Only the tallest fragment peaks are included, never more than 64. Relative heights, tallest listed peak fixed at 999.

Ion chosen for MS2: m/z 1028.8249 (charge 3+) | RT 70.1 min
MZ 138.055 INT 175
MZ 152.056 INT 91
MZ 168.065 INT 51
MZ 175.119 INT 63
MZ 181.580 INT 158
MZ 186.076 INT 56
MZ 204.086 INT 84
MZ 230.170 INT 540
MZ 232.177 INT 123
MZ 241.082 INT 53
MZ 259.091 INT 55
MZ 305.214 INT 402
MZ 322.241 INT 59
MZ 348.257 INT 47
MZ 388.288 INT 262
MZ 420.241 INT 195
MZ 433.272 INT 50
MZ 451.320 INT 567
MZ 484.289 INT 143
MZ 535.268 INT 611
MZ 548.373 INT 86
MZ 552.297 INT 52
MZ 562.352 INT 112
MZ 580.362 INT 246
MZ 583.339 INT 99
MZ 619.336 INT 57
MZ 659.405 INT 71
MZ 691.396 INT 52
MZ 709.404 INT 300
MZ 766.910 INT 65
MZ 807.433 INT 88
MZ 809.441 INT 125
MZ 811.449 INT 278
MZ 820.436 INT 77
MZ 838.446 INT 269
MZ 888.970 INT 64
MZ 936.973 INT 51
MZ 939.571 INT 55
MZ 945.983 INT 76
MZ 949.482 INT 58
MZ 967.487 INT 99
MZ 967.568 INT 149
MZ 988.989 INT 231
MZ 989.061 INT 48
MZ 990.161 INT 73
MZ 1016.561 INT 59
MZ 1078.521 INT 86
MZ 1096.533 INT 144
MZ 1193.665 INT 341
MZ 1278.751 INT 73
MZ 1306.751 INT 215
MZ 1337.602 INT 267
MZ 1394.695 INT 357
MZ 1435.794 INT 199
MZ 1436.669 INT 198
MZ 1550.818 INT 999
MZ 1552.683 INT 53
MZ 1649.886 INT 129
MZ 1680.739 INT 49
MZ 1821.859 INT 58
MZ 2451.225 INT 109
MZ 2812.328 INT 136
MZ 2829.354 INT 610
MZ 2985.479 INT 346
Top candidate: [TMTpro]-DDK[TMTpro]PEIEDVGS[Phospho]DEEEEEK[TMTpro]
Probability correct: 0.99
Alternative assignments: none
PTMs: a TMTpro tag on the N-terminus, a TMTpro tag on K3, phosphorylation on S11 and a TMTpro tag on K18
Precursor mass error: -0.0 ppm
Bonds covered: 14 of 17
Protein: Heat shock protein HSP 90-alpha (Hsp90aa1, P07901)
Location: 253-270
Observed mass: 3083.453 Da
Peptide ends: one end was not made by the enzyme
Matched peaks: 451.320: y1, 580.362: y2, 709.404: y3, 838.446: y4, 967.487: y5, 1096.533: y6, 420.241: b1, 535.268: b2, 967.568: b3, 484.289: b3^2+, 1193.665: b5, 1306.751: b6, 1435.794: b7, 1550.818: b8, 1649.886: b9, 562.352: y2-18, 691.396: y3-18, 820.436: y4-18, 949.482: y5-18, 1078.521: y6-18, 1337.602: y9-98, 1436.669: y10-98, 1680.739: y12-98, 766.910: b8-18^2+, 945.983: b12-98^2+, 939.571: a3, 1278.751: a6, 241.082: internal-EE-18, 259.091: internal-EE, 659.405: internal-K[TMTpro]PE, 305.214: whole tag

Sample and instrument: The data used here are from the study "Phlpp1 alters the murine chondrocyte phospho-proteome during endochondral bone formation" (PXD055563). Species sampled: Mus musculus. The sample: material: chondrocytes; extract: phosphopeptide enriched (Fe-NTA); fraction: 05. Peptides were generated by digestion with trypsin. These spectra were measured on Orbitrap Fusion Lumos.